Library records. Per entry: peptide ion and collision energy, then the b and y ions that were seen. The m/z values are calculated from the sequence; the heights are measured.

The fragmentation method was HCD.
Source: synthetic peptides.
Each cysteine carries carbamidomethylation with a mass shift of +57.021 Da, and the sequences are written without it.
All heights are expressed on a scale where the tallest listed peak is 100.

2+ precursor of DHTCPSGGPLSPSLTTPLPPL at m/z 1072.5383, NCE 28
• 132.102,1 = y1
• 229.155,11 = y2
• 253.093,1 = b2
• 326.207,100 = y3
• 354.141,1 = b3
• 439.292,1 = y4
• 514.171,1 = b4
• 536.344,6 = y5
• 555.238,1 = b11++
• 637.392,1 = y6
• 647.280,1 = b13++
• 698.256,1 = b6
• 703.822,1 = b14++
• 738.440,1 = y7
• 754.346,1 = b15++
• 755.278,1 = b7
• 804.870,1 = b16++
• 812.299,2 = b8
• 853.396,1 = b17++
• 909.352,1 = b9
• 909.938,1 = b18++
• 958.465,1 = b19++
• 1006.991,1 = b20++
• 1022.436,2 = b10
• 1035.609,3 = y10
• 1109.468,5 = b11
• 1122.641,1 = y11
• 1293.553,1 = b13
• 1406.637,1 = b14
• 1507.685,1 = b15
• 1608.732,1 = b16

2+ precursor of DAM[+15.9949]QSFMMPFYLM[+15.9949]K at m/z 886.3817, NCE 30
• 147.113,19 = y1
• 187.071,6 = b2
• 294.148,27 = y2
• 334.107,37 = b3
• 407.232,30 = y3
• 462.165,17 = b4
• 549.197,18 = b5
• 570.296,19 = y4
• 696.266,8 = b6
• 793.350,5 = y12++
• 814.417,100 = y6
• 827.306,12 = b7
• 945.457,35 = y7
• 1076.498,30 = y8
• 1223.566,19 = y9
• 1310.598,23 = y10
• 1438.657,5 = y11

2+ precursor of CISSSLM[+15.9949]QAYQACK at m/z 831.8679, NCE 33
• 147.113,33 = y1
• 274.122,100 = b2
• 307.143,83 = y2
• 361.154,64 = b3
• 378.181,72 = y3
• 506.239,63 = y4
• 508.220,16 = y8++
• 608.278,12 = y10++
• 648.302,6 = b6
• 669.302,80 = y5
• 740.340,61 = y6
• 868.398,29 = y7
• 1015.434,41 = y8
• 1128.518,19 = y9
• 1215.550,18 = y10
• 1302.582,21 = y11
• 1389.614,51 = y12

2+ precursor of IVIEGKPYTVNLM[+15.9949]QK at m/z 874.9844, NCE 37
• 147.113,6 = y1
• 213.160,100 = b2
• 275.171,7 = y2
• 326.244,14 = b3
• 422.207,15 = y3
• 455.286,4 = b4
• 512.308,2 = b5
• 535.291,8 = y4
• 640.403,2 = b6
• 649.334,14 = y5
• 748.402,6 = y6
• 849.450,5 = y7
• 1012.513,4 = y8
• 1109.566,20 = y9
• 1214.678,2 = b11
• 1294.682,2 = y11
• 1423.725,3 = y12

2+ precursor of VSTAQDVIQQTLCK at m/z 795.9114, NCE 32
• 147.113,11 = y1
• 187.108,14 = b2
• 288.155,9 = b3
• 307.143,56 = y2
• 359.193,7 = b4
• 420.228,23 = y3
• 487.251,7 = b5
• 521.275,43 = y4
• 602.278,17 = b6
• 616.819,3 = y10++
• 649.334,37 = y5
• 652.337,2 = y11++
• 701.346,5 = b7
• 746.377,1 = y13++
• 777.392,62 = y6
• 814.430,3 = b8
• 890.476,100 = y7
• 942.489,2 = b9
• 989.545,43 = y8
• 1104.572,78 = y9
• 1232.630,43 = y10
• 1303.667,24 = y11
• 1404.715,10 = y12
• 1491.747,5 = y13

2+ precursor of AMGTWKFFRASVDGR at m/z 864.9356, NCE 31
• 175.119,7 = y1
• 203.085,2 = b2
• 232.140,100 = y2
• 260.106,1 = b3
• 347.167,3 = y3
• 361.154,3 = b4
• 591.823,1 = y10++
• 604.305,4 = y6
• 684.862,2 = y11++
• 749.369,2 = b13++
• 763.897,2 = y13++
• 777.880,1 = b14++
• 822.397,2 = b7
• 829.417,1 = y14++
• 1125.566,2 = b9
• 1497.731,26 = b13
• 1554.752,1 = b14